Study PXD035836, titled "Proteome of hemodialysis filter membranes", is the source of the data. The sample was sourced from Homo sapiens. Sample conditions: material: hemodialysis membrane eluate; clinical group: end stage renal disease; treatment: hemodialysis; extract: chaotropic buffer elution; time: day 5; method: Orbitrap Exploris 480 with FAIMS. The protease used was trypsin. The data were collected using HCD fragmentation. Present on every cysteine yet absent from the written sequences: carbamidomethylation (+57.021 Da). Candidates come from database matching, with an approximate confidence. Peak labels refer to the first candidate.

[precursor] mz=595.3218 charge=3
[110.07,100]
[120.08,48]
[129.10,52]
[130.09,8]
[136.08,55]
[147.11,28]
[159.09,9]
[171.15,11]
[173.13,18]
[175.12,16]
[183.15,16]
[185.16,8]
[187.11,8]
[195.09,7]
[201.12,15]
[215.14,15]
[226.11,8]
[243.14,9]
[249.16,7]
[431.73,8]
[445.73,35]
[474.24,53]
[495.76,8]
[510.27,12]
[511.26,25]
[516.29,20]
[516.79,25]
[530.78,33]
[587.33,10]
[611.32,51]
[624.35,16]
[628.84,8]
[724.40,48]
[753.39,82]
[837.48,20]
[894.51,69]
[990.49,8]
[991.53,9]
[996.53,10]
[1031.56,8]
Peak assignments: 175.12 = y1, 510.27 = y4, 611.32 = y5, 724.40 = y6, 837.48 = y7, 894.51 = y8, 1031.56 = y9, 516.29 = y9^2+, 511.26 = b5, 624.35 = b6, 753.39 = b7, 445.73 = b8^2+, 474.24 = b9^2+, 530.78 = b10^2+, 587.33 = b11^2+, 628.84 = b12-H2O^2+, 195.09 = int. HG, 215.14 = int. IT, 110.07 = immonium H, 120.08 = immonium F, 516.79 = y9^2+ iso1
Ranked matches: {"RAPGELEHGLITFSTR": "confident"}
Calculated monoisotopic mass: 1782.9377 Da | Backbone bonds with an ion: 9 of 15 | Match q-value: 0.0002 | Species: Homo sapiens | Neutral mass: 1782.944 Da | Cleavage: one end was not made by the enzyme | Residues whose order the peaks leave open: R1-E5, F13-T15